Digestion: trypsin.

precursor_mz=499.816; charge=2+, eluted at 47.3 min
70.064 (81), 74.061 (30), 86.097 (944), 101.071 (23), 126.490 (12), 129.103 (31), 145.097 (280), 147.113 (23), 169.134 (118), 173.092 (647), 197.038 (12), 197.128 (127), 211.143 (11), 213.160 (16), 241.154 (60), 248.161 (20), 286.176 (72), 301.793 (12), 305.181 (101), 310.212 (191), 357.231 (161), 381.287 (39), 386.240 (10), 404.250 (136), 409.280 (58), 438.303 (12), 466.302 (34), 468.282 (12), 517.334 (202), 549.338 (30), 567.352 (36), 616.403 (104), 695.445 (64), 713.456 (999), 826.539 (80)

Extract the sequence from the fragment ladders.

For precursor m/z 499.816 and charge 2+: neutral mass 997.617 Da.

y-ion series, C-terminus onward, starting at 19.018 (water plus a proton):
y1 147.113: +128.095 = K
y2 248.161: +101.048 = T
y3 305.181: +57.020 = G
y4 404.250: +99.069 = V
y5 517.334: +113.084 = L/I
y6 616.403: +99.069 = V
y7 713.456: +97.053 = P
y8 826.539: +113.083 = L/I
Difference between MH+ and the last y ion: 172.09 = a gap (could be A + T, in either order)

Series: b; read from: N-terminus; start: a proton (1.007):
b2 173.092: +172.085 = a gap (could be A + T, in either order)
b3 286.176: +113.084 = L/I

Putting the steps together: [172.085]LPVLVGTK. This is not a full sequence. Read L as L or I.

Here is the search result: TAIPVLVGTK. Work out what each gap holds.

172.085 Da is TA, whose residues add up to 172.085.
The peptide's calculated mass is 997.617 Da.

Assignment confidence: 0.99
Peak annotations:
mz,ion
70.064,P immonium
74.061,a1
86.097,L/I immonium
129.103,y1-18
145.097,a2
147.113,y1
169.134,internal PV-28
173.092,b2
197.128,internal PV
211.143,internal IP
213.160,internal VL
248.161,y2
286.176,b3
305.181,y3
310.212,internal IPV
357.231,y7^2
386.240,y4-18
404.250,y4
409.280,internal PVLV
466.302,internal PVLVG
517.334,y5
567.352,internal PVLVGT
616.403,y6
695.445,y7-18
713.456,y7
826.539,y8